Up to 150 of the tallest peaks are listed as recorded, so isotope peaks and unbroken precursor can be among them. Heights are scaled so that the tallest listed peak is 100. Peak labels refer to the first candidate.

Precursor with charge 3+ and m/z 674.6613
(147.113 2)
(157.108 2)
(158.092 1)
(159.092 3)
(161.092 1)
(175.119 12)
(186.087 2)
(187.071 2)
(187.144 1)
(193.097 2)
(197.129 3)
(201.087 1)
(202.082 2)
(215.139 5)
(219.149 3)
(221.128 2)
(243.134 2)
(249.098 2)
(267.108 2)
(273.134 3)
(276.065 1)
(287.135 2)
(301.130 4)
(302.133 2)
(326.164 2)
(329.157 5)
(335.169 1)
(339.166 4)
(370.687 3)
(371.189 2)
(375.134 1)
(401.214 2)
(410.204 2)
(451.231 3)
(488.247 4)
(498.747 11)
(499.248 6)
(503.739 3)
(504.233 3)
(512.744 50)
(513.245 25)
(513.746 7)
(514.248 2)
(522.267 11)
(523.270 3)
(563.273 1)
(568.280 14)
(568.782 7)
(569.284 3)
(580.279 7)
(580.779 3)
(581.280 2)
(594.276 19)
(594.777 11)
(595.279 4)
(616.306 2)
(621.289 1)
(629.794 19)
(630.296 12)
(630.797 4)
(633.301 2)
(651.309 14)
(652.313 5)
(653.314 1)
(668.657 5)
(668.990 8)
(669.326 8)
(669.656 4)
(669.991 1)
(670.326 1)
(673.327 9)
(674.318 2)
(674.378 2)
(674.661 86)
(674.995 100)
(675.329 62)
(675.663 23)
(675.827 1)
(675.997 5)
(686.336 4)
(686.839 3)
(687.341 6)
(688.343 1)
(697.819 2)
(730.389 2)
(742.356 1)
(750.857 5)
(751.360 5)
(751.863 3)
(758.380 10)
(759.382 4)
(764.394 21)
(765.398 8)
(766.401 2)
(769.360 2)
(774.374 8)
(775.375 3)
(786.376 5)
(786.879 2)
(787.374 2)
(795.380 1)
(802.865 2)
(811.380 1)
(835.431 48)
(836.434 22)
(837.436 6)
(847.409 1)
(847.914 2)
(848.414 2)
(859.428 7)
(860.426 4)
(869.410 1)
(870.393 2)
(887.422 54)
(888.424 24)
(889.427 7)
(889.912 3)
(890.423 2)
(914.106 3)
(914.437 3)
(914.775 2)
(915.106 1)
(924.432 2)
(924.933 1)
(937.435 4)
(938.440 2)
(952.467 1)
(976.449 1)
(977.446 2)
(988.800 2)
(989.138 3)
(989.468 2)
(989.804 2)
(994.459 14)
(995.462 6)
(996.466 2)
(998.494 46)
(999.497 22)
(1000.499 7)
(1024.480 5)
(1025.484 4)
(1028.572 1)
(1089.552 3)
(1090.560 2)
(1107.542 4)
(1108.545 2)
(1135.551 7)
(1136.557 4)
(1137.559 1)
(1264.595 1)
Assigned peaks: 175.119 is y1 | 451.231 is y3 | 522.267 is y4 | 651.309 is y5 | 764.394 is y6 | 835.431 is y7 | 998.494 is y8 | 1135.551 is y9 | 568.280 is y9^2 | 1264.595 is y10 | 847.409 is y15^2 | 329.157 is b3 | 687.341 is b7 | 758.380 is b8 | 887.422 is b9 | 1024.480 is b10 | 512.744 is b10^2 | 594.276 is b11^2 | 629.794 is b12^2 | 686.336 is b13^2 | 750.857 is b14^2 | 786.376 is b15^2 | 924.432 is b17^2 | 157.108 is y1-18 | 158.092 is y1-17 | 287.135 is y2-17 | 633.301 is y5-18 | 335.169 is b7-18^2 | 370.687 is b8-18^2 | 869.410 is b9-18 | 870.393 is b9-17 | 503.739 is b10-18^2 | 504.233 is b10-17^2 | 730.389 is a8 | 859.428 is a9 | 668.657 is prec-18^3 | 668.990 is prec-17^3 | 674.661 is prec^3 | 201.087 is AE internal | 215.139 is LE-28 internal | 243.134 is LE internal | 249.098 is EH-18 internal | 267.108 is EH internal | 273.134 is HY-28 internal | 301.130 is HY internal | 302.133 is TAE internal | 371.189 is b8-18^2+i | 513.245 is b10^2+i | 513.746 is b10^2+2i | 514.248 is b10^2+3i | 523.270 is y4+i | 568.782 is y9^2+i | 569.284 is y9^2+2i | 594.777 is b11^2+i | 595.279 is b11^2+2i | 630.296 is b12^2+i | 630.797 is b12^2+2i | 652.313 is y5+i | 653.314 is y5+2i | 669.326 is prec-17^3+i | 669.656 is prec-17^3+2i | 669.991 is prec-17^3+3i | 674.995 is prec^3+i | 675.329 is prec^3+2i | 675.663 is prec^3+3i | 686.839 is b13^2+i | 688.343 is b7+i | 751.360 is b14^2+i | 751.863 is b14^2+2i | 759.382 is b8+i | 765.398 is y6+i | 766.401 is y6+2i | 786.879 is b15^2+i | 787.374 is b15^2+2i | 836.434 is y7+i | 837.436 is y7+2i | 847.914 is y15^2+i | 848.414 is y15^2+2i | 860.426 is a9+i | 888.424 is b9+i | 889.427 is b9+2i | 890.423 is b9+3i | 924.933 is b17^2+i | 999.497 is y8+i | 1000.499 is y8+2i | 1025.484 is b10+i | 1136.557 is y9+i | 1137.559 is y9+2i
Matches: {"RGDIGSTAEHYALEAFER": "99%"}
Modified residues: none
Calculated monoisotopic mass: 2020.9603 Da
Precursor error: +0.9 ppm
Cleavages seen: 11 of 17
From protein: Orotidine 5'-phosphate decarboxylase (pyrF, Q0K6Y9)
Protein positions: 96-113
Measured neutral mass: 2020.962 Da

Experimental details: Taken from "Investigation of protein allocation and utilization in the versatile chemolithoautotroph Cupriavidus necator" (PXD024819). This one is from Cupriavidus necator H16. Experimental condition: strain: H16 (DSM 428); genome: GCA_000009285.2; material: whole cells; setting: chemostat steady state; medium: minimal medium, ammonium limitation (fructose carbon source); dilution rate: 0.20 per hour. Proteolytic enzyme: trypsin. Recorded with HCD fragmentation (instrument: Q Exactive HF).